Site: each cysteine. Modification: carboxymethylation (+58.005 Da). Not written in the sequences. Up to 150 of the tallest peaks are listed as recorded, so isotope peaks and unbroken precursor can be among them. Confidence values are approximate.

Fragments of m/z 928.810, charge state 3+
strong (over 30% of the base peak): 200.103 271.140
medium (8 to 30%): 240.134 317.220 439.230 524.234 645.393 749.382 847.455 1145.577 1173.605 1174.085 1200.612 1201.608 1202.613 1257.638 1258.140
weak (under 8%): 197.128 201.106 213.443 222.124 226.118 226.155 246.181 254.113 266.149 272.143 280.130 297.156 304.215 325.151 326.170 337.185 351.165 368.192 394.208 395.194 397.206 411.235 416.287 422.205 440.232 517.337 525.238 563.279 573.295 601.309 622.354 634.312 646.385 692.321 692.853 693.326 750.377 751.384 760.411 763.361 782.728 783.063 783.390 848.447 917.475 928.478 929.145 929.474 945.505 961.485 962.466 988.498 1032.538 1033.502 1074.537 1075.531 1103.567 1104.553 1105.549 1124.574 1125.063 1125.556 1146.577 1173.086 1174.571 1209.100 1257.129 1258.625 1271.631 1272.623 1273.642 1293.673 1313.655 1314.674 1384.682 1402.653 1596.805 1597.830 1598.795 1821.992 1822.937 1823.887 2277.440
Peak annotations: 246.181 y2+ +VK; 317.220 y3+ +A; 416.287 y4+ +V; 517.337 y5+ +T; 645.393 y6+ +Q; 760.411 y7+ +D; 847.455 y8+ +S; 1033.502 y10+ +AN[Deamidated]; 1104.553 y11+ +A; 1201.608 y12+ +P; 601.309 y12++; 1272.623 y13+ +A; 1597.830 y16+ +PVE; 1173.605 y23++; 1209.100 y24++ +A; 1257.638 y25++ +P; 200.103 b2+ +AQ; 271.140 b3+ +A; 368.192 b4+ +P; 439.230 b5+ +A; 962.466 b10+; 1822.937 b19+; 1384.682 y14-NH3+; 1200.612 y24-NH3++; 254.113 b3-NH3+; 351.165 b4-NH3+; 422.205 b5-NH3+; 634.312 b13-NH3++; 411.235 a5+; 197.128 PV internal; 226.155 PK internal; 240.134 APA internal; 266.149 PAP internal; 297.156 QAP internal; 326.170 PVE internal; 337.185 APAP internal; 395.194 PPAE internal; 397.206 PVEA internal; 524.234 PPAEE internal; 563.279 PAPPAE internal; 622.354 PKPVEA internal; 201.106 b2+ 13C; 272.143 b3+ 13C; 440.232 b5+ 13C; 525.238 PPAEE internal 13C; 1105.549 y11+ 13C; 1202.613 y12+ 13C; 1258.140 y25++ 13C
Best match: AQAPAPPAEEPKPVEAPAAN[Deamidated]SDQTVAVK (0.85)
Calculated monoisotopic mass: 2783.3978 Da
Bond coverage: 18 of 27
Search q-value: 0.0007
Organism: Callithrix jacchus
Precursor neutral mass: 2783.408 Da
Stretches of unproven order: A1-Q2, P6-E10, P11-K12, P13-E15, V27-K28

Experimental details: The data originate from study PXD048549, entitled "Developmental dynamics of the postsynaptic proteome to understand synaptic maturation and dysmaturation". The study's record names Callithrix jacchus and Mus musculus. Postsynaptic density purified by differential and sucrose gradient centrifugation; reduction, carboxymethylation, desalting, trypsin digestion; nano-LC C18 250 min gradient on Q Exactive HF-X, positive mode, top-10 data-dependent acquisition, label-free quantification. The sample: health: normal; time: adult; extract: postsynaptic density fraction. The digesting enzyme was trypsin. Measured on Q Exactive HF-X (HCD).